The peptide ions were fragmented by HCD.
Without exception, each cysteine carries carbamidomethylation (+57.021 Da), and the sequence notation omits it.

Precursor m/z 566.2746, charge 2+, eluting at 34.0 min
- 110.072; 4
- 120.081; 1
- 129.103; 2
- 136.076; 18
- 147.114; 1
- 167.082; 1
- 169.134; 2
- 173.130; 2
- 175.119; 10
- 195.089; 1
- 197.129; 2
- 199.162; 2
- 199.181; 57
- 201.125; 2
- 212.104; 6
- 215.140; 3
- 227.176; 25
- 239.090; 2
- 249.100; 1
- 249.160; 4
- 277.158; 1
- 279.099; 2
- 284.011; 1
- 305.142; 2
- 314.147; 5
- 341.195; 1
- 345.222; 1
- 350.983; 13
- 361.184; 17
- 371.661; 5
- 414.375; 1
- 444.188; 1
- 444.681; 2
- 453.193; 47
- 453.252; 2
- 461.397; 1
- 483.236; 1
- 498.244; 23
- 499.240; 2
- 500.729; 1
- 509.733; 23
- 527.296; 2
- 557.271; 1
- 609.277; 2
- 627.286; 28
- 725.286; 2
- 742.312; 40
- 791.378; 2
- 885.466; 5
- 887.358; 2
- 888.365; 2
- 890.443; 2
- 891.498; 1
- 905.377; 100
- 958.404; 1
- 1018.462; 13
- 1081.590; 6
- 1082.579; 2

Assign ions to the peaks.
[(175.119, "y1 +R"), (361.184, "y3 +GE"), (498.244, "y4 +H"), (627.286, "y5 +E"), (314.147, "y5^2"), (742.312, "y6 +D"), (371.661, "y6^2"), (905.377, "y7 +Y"), (453.193, "y7^2"), (1018.462, "y8 +L"), (509.733, "y8^2"), (227.176, "b2 +LL"), (609.277, "y5-H2O"), (305.142, "y5-H2O^2"), (725.286, "y6-NH3"), (444.188, "y7-H2O^2"), (444.681, "y7-NH3^2"), (500.729, "y8-H2O^2"), (199.181, "a2"), (557.271, "prec-H2O^2"), (195.089, "int(HG)"), (249.160, "int(LY-CO)"), (277.158, "int(LY)"), (279.099, "int(YD)"), (110.072, "immonium H"), (136.076, "immonium Y")]

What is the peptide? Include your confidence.
LLYDEHGER
Probability correct: 0.99

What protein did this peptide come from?
Intraflagellar transport protein 172 homolog (IFT172, Q9UG01), residues 41 to 49.

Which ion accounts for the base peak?
The ion observed at m/z 905.377 is y7. It represents the last 7 residues (YDEHGER), charge 1+.

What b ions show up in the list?
b2.

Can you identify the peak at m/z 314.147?
Ion y5^2 is the peak at m/z 314.147: the last 5 residues (EHGER), charge 2+.